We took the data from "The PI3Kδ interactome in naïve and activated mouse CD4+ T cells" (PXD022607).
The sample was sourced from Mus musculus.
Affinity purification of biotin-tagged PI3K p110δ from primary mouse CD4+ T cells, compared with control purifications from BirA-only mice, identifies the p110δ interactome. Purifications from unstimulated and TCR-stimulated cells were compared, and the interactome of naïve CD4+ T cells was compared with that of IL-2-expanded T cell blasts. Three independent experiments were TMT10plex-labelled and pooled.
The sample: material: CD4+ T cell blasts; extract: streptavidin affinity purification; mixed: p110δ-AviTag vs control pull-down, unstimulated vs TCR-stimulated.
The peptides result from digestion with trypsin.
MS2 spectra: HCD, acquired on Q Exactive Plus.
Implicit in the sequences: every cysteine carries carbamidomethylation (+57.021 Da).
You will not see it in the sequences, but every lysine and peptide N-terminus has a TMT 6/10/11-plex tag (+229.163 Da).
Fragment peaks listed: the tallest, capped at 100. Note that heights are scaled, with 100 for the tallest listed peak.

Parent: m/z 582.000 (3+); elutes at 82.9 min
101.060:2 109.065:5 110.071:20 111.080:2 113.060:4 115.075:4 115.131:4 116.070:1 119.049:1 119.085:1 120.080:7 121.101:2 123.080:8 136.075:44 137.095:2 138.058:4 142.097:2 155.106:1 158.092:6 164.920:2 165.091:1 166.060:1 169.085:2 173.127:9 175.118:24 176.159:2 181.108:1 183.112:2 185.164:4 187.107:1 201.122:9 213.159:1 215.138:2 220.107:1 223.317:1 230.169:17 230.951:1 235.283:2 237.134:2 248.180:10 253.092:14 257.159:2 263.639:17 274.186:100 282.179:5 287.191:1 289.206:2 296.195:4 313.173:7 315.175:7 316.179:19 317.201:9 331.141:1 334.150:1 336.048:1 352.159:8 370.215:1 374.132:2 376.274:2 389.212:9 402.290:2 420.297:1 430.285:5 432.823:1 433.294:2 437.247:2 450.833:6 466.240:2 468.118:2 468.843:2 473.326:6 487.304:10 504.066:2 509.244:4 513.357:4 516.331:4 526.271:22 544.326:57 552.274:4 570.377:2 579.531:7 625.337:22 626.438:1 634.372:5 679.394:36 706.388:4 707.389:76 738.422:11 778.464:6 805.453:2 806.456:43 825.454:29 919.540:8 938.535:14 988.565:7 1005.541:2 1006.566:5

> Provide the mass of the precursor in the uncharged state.
1742.978 Da, found by subtracting 1.00728 from the m/z and multiplying the difference by 3.

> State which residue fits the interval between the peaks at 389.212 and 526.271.
The gap comes to 137.059. The residue that fits is histidine (H), residue mass 137.059.

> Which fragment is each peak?
175.118 -> y1; 274.186 -> y2; 389.212 -> y3; 526.271 -> y4; 263.639 -> y4^2; 625.337 -> y5; 313.173 -> y5^2; 738.422 -> y6; 825.454 -> y7; 938.535 -> y8; 317.201 -> b1; 430.285 -> b2; 487.304 -> b3; 544.326 -> b4; 707.389 -> b5; 806.456 -> b6; 919.540 -> b7; 1006.566 -> b8; 158.092 -> y1-17; 257.159 -> y2-17; 509.244 -> y4-17; 988.565 -> b8-18; 289.206 -> a1; 402.290 -> a2; 516.331 -> a4; 679.394 -> a5; 778.464 -> a6; 173.127 -> LS-28 internal; 183.112 -> LS-18 internal; 185.164 -> VL-28 internal; 201.122 -> LS internal; 213.159 -> VL internal; 237.134 -> VH internal; 253.092 -> HD internal; 352.159 -> VHD internal; 437.247 -> SLVH internal; 110.071 -> immonium H; 136.075 -> immonium Y; 230.169 -> tag ion

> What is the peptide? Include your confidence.
SLGGYVLSLVHDVR
How sure: 99%
Competing matches: n/a

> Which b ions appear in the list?
b1, b2, b3, b4, b5, b6, b7 and b8.

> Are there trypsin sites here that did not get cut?
The peptide contains none.

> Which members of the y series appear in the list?
y1, y2, y3, y4, y5, y6, y7 and y8.

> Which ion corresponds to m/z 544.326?
m/z 544.326 corresponds to b4, i.e. the first 4 residues (SLGG), charge 1+.